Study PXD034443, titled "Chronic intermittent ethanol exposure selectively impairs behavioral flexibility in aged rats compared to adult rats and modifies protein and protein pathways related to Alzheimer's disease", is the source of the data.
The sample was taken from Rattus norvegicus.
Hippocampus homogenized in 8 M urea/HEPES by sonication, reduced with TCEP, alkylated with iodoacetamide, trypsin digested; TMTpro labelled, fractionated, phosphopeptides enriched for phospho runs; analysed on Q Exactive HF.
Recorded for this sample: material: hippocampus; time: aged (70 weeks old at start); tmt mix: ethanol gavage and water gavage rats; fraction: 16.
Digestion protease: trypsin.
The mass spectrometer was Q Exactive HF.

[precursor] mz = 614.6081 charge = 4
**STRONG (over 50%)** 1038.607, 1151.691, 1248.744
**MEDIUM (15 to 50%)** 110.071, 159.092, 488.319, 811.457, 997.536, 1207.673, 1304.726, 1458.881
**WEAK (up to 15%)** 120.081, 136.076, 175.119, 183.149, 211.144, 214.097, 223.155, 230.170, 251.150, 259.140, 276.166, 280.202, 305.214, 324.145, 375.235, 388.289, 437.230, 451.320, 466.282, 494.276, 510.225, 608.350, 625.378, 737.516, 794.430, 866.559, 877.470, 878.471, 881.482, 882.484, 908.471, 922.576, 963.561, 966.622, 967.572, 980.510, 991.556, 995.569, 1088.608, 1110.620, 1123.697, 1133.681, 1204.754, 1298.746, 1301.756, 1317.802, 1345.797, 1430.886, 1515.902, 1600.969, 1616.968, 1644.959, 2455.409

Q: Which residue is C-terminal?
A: That is arginine (R).

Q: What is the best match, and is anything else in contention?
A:
1. [TMTpro]-K[TMTpro]EGDLPPLWWHIVTR (confidence 0.99)

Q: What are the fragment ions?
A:
b5: 1151.691
b4: 1038.607
b6: 1248.744
imm(W): 159.092
y6: 811.457
b8: 1458.881
y7: 997.536
y9: 1207.673
y10: 1304.726
y4: 488.319
imm(H): 110.071
a8: 1430.886
y5: 625.378
y3: 375.235
y8: 1110.620
b7: 1345.797
b9: 1644.959
y1: 175.119
a9: 1616.968
y6-NH3: 794.430
a5: 1123.697
int(WH): 324.145
precursor: 2455.409
b1: 737.516
b2: 866.559
int(HI-CO): 223.155
int(HI): 251.150
int(WHI): 437.230
y2: 276.166
int(PPLW): 494.276
y5-NH3: 608.350
int(WWH): 510.225
y2-NH3: 259.140
a7: 1317.802
int(LP-CO): 183.149
whole tag: 305.214
y7-NH3: 980.510
b5-H2O: 1133.681
int(LP): 211.144

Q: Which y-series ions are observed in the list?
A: y1, y2, y3, y4, y5, y6, y7, y8, y9 and y10.

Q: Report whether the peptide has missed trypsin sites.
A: missed=1; after K1.